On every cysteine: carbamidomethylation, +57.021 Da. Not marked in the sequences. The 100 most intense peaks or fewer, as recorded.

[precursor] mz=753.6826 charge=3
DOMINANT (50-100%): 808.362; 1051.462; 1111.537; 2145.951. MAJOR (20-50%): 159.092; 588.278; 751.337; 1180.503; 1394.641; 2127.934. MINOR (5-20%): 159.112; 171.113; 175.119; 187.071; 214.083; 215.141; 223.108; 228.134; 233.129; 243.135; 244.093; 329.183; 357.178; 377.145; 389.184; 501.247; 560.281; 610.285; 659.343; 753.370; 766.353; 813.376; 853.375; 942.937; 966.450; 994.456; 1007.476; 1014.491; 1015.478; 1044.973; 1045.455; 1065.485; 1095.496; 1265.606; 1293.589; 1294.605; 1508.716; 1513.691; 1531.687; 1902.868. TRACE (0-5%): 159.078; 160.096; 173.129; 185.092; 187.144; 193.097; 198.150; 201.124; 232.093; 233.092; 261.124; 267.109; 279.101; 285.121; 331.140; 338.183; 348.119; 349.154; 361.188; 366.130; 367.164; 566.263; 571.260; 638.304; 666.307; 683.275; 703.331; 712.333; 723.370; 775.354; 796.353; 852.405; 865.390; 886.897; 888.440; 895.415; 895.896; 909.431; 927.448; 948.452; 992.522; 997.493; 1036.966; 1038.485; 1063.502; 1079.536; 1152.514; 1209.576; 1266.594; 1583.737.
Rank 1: LGGELEEHTLEGWGYSYYR (0.99)
Mods: none
Chemical formula: C103H143N25O33
Monoisotopic mass: 2258.0280 Da
Share of listed intensity explained: 64%
Cleavages seen: 16 of 18
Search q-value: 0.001
Neutral mass: 2258.026 Da
Order taken from the database: L5-E7
Ions assigned: 159.08 = int GE-CO | 159.09 = imm(W) | 160.10 = imm(W) isotope | 171.11 = b(2) | 175.12 = y(1) | 187.07 = int GE | 187.14 = int TL-CO | 215.14 = int TL | 228.13 = b(3) | 243.14 = int EL | 244.09 = int GGE | 267.11 = int EH | 329.18 = a(4) | 338.18 = y(2) | 357.18 = b(4) | 367.16 = y(5)-H2O++ | 501.25 = y(3) | 588.28 = y(4) | 751.34 = y(5) | 766.35 = y(12)++ | 808.36 = y(6) | 942.94 = y(15)-H2O++ | 948.45 = b(9)-H2O | 966.45 = b(9) | 994.46 = y(7) | 1044.97 = y(17)++ | 1051.46 = y(8) | 1079.54 = b(10) | 1180.50 = y(9) | 1265.61 = b(12) | 1293.59 = y(10) | 1394.64 = y(11) | 1508.72 = b(14) | 1513.69 = y(12)-H2O | 1531.69 = y(12) | 1902.87 = y(15) | 2127.93 = y(18)-H2O | 2145.95 = y(18)

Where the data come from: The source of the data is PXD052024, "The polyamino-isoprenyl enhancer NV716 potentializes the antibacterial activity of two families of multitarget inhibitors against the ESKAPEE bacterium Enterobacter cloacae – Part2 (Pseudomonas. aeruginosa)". The sample under study is from Pseudomonas aeruginosa BWHPSA046. Experimental condition: strain: PAO1; material: total cell lysate; extract: streptavidin enrichment of desthiobiotin-clicked proteins. The protein sample was treated with trypsin for digestion. The spectra were recorded on Q Exactive Plus. The peak lists were processed by MaxQuant, which moves fragments of known charge to their 1+ m/z.